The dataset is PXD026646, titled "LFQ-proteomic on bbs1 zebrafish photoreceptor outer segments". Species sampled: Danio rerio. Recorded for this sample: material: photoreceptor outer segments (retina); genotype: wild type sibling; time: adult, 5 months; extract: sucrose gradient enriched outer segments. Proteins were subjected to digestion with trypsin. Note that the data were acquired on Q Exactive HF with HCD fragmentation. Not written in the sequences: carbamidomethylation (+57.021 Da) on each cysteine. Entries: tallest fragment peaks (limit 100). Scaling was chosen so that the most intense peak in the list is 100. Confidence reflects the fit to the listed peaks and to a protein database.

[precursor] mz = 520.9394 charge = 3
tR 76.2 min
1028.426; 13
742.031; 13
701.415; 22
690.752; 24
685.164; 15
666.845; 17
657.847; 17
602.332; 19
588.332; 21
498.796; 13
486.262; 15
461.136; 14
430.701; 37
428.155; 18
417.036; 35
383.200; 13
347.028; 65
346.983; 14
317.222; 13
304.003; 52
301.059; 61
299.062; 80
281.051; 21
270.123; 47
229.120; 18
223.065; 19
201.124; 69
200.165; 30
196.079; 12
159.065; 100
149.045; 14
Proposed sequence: DLEHDLHLAAELGK
Probability: 0.90
Close rivals: none found
Precursor error: +1.3 ppm
Intensity explained: 25%
Cleavages seen: 5 of 13
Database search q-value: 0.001
Ions assigned: 201.12 a2, 229.12 b2, 317.22 y3, 430.70 b7++, 588.33 y6, 602.33 y11++, 657.85 y12-H2O++, 666.85 y12++, 701.42 y7